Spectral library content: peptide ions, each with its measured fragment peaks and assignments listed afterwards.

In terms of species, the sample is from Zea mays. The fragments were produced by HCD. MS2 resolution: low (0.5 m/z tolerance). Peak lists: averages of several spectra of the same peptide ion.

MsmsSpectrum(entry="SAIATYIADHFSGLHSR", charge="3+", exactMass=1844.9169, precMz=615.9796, moz=np.array([130.30,131.98,136.02,157.13,159.13,175.17,185.18,227.22,237.22,247.17,249.24,262.20,265.13,272.23,285.20,286.27,318.20,324.25,336.20,378.24,399.29,421.31,449.36,470.99,519.61,528.52,554.94,563.98,569.42,570.35,620.57,621.41,656.46,657.45,693.15,701.83,702.59,743.67,744.48,752.66,753.51,770.26,772.51,779.23,782.44,788.20,789.01,800.46,803.53,804.54,835.79,844.72,940.56,941.57,942.52,958.54,968.51,986.50,1055.59,1056.58,1126.64,1127.63,1239.71,1240.71]), i=np.array([0.06,0.26,0.28,0.18,0.32,0.09,0.15,0.10,0.17,0.08,0.11,0.09,0.14,0.26,0.07,0.06,0.22,0.08,0.08,0.06,0.13,0.06,0.08,0.33,0.07,0.10,0.11,0.38,0.14,0.06,0.43,0.07,0.45,0.16,0.08,0.30,0.25,0.16,0.06,0.71,0.11,0.06,0.07,0.35,0.18,1.00,0.14,0.10,0.49,0.17,0.08,0.27,0.48,0.22,0.06,0.06,0.15,0.20,0.29,0.17,0.48,0.24,0.14,0.06]), annotation=["","","immonium Y","y1-18","b2","y1","","","","","","y2","","b3","y5^2","","","","","","y3","","","y8^2","","y9^2","y10-18^2","y10^2","y5","y5 isotope","y11^2","","y6","y6 isotope","y12-18^2","y12^2","","y13-18^2","","y13^2","","","","","","y14^2","","","y7","y7 isotope","","y15^2","y8","y8 isotope","","","","","y9","y9 isotope","y10","y10 isotope","y11","y11 isotope"])
Chance of being right: 0.99

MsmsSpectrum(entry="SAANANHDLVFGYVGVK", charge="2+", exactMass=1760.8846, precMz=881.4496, moz=np.array([129.28,130.16,135.96,147.14,159.11,175.12,185.22,186.10,201.13,244.17,246.16,265.14,293.13,303.29,315.14,347.23,358.20,402.32,465.27,467.28,476.37,500.79,556.42,565.31,567.36,590.43,600.07,605.39,612.55,621.39,622.43,652.48,703.49,704.46,709.77,743.01,744.48,745.47,764.43,769.62,770.46,778.33,781.48,802.40,805.50,828.46,829.66,832.43,859.53,872.23,873.22,890.64,894.45,916.52,934.51,958.49,985.66,993.52,1047.56,1096.65,1121.57,1122.64,1197.60,1321.73]), i=np.array([0.71,0.24,1.00,0.46,0.21,0.22,0.24,0.25,0.20,0.19,0.34,0.24,0.21,0.46,0.18,0.25,0.26,0.41,0.21,0.18,0.22,0.20,0.19,0.19,0.21,0.20,0.19,0.43,0.19,0.20,0.26,0.20,0.20,0.27,0.27,0.29,0.18,0.18,0.19,0.43,0.24,0.28,0.19,0.23,0.43,0.18,0.26,0.19,0.18,0.19,0.31,0.18,0.25,0.25,0.68,0.28,0.21,0.26,0.19,0.30,0.25,0.18,0.34,0.23]), annotation=["y1-18","","immonium Y","y1","b2","","","","","","y2","","","y3","","","","y4","","","","","","y5","","","","y6-17","","","y6","","","","","","","","b8-17","y7","y7 isotope","","b8","y15^2","","","","","","","","","b9","","","","","b10","","y10","","","b12",""])
Chance of being right: 0.99

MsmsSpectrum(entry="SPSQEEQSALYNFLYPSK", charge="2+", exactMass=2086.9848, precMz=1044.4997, moz=np.array([129.55,136.04,147.19,157.13,185.16,216.22,234.23,254.17,283.20,300.20,301.30,313.27,331.29,332.21,365.27,380.20,382.29,387.25,400.29,414.30,442.28,476.34,494.36,495.31,511.34,529.34,538.32,571.38,583.29,600.40,607.41,623.42,640.34,641.31,658.36,659.36,741.65,754.45,769.42,770.45,786.43,787.37,809.51,868.52,920.49,923.52,1031.62,1032.61,1057.54,1144.70,1145.65,1215.69,1216.71,1284.67,1285.65,1286.66,1302.76,1303.73,1430.79,1431.72,1488.78,1489.81,1559.86,1560.88]), i=np.array([0.13,0.13,0.16,0.20,0.20,0.17,0.28,0.08,0.11,0.11,0.10,0.18,1.00,0.17,0.09,0.08,0.08,0.08,0.13,0.09,0.12,0.16,0.54,0.14,0.08,0.15,0.11,0.08,0.08,0.08,0.11,0.17,0.15,0.08,0.14,0.08,0.13,0.09,0.08,0.12,0.10,0.15,0.12,0.12,0.08,0.10,0.14,0.12,0.09,0.12,0.10,0.13,0.09,0.51,0.46,0.10,0.19,0.13,0.09,0.15,0.13,0.16,0.09,0.09]), annotation=["","immonium Y","y1","a2","b2","y2-18","y2","b3-18","","","","y3-18","y3","","","","b4-18","","b4","","","y4-18","y4","y4 isotope","b5-18","b5","","","","","y5","","b6-18","","b6","b6 isotope","","y6","b7-17","","b7","","","y7","","","y8","y8 isotope","b10","y9","y9 isotope","y10","y10 isotope","","","","y11","y11 isotope","y12","","","","y13","y13 isotope"])
Chance of being right: 0.99

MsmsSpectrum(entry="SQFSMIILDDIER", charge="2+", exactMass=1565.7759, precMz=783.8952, moz=np.array([129.29,136.01,157.21,173.13,175.12,181.17,183.14,199.16,200.21,201.17,216.15,217.15,228.19,235.11,282.19,286.22,299.22,363.21,414.29,415.33,417.37,432.30,450.24,505.42,532.38,533.37,563.35,564.37,595.49,647.41,648.44,760.47,761.45,847.31,868.72,873.57,874.58,956.70,962.21,967.68,986.67,987.67,988.66,1017.41,1023.56,1024.62,1025.80,1027.71,1075.76,1117.73,1118.71,1156.77,1170.63,1171.62,1204.73,1205.72,1206.68,1257.70,1258.74,1340.90,1351.78,1352.79,1353.85,1395.76]), i=np.array([0.26,0.15,0.13,0.27,0.35,0.21,0.21,0.18,0.14,0.23,0.96,0.17,0.29,0.11,0.10,0.11,0.15,0.18,0.10,0.13,0.35,0.16,0.09,0.09,0.37,0.14,0.13,0.11,0.10,0.33,0.12,0.60,0.30,0.10,0.10,1.00,0.57,0.10,0.19,0.10,0.75,0.46,0.10,0.20,0.10,0.13,0.09,0.10,0.10,0.30,0.21,0.11,0.11,0.14,0.56,0.45,0.16,0.16,0.16,0.09,0.46,0.43,0.17,0.12]), annotation=["","","y1-18","","y1","","","b2-17","","","b2","","","","","y2-18","","b3","","","y3","b4-18","b4","","y4","y4 isotope","b5-18","","","y5","y5 isotope","y6","y6 isotope","","","y7","y7 isotope","","","","y8","y8 isotope","","","","","","","","y9","y9 isotope","","","","y10","y10 isotope","","","","","y11","y11 isotope","",""])
Chance of being right: 0.99

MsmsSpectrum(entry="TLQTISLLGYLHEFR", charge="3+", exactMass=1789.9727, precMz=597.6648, moz=np.array([173.15,175.10,199.19,215.17,230.12,308.17,351.35,395.23,451.31,515.40,588.37,600.33,618.04,701.45,771.29,921.56,923.48,1034.55,1035.53,1036.60,1148.70,1234.72,1235.72,1347.85]), i=np.array([0.17,0.09,0.06,0.33,0.09,0.06,0.05,0.15,0.16,0.02,0.37,0.04,0.25,0.24,0.08,1.00,0.08,0.42,0.22,0.05,0.07,0.34,0.17,0.09]), annotation=["","y1","","b2","","y7^3","y5^2","","y3","","y4","","y10^2","y5","","y7","","y8","y8 isotope","","","y10","y10 isotope","y11"])
Chance of being right: 0.99